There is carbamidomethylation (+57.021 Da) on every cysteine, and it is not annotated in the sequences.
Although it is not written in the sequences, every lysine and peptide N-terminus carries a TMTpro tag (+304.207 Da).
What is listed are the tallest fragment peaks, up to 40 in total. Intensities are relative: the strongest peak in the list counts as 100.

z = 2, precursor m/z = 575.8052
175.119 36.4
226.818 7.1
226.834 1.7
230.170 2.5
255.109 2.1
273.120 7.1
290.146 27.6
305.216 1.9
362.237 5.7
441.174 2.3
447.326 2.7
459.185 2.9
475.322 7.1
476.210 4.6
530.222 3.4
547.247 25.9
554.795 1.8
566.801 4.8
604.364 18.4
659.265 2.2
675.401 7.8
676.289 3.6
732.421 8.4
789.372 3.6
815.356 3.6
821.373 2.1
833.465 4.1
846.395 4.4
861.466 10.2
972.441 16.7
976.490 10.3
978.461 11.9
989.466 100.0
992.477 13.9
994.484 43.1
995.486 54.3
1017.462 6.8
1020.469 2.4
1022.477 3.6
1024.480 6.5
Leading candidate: GIEAGEDR, very high
Molecular formula: C41[13C]7H80N12[15N]2O18; Precursor mass error: +0.7 ppm; Intensity explained: 41%; Backbone bonds with an ion: 7 of 7; Protein: Alanine--tRNA ligase (alaS, P61698); Taxon: Bdellovibrio bacteriovorus; Measured neutral mass: 1149.596 Da; Order not shown by the fragments: none
Ion assignments:
y1 175.119
y2 290.146
y5 547.247
b3 604.364
b7 976.490
b6 861.466
b5 732.421
b4 675.401
y2-NH3 273.120
b2 475.322
b1 362.237
precursor-H2O²⁺ 566.801
y4 476.210
a6 833.465
y6 676.289
y7 789.372
y5-NH3 530.222
y4-NH3 459.185
a2 447.326
y6-NH3 659.265
intact tag 305.216

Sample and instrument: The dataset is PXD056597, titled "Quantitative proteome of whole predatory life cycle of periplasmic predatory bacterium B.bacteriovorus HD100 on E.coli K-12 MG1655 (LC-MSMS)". Source organism: Bdellovibrio bacteriovorus HD100. Experimental condition: strain: HD100 and K-12 MG1655; material: cell pellet; genotype: wild type; medium: Ca/HEPES buffer. Digested with trypsin. MS/MS acquired on Orbitrap Fusion Lumos.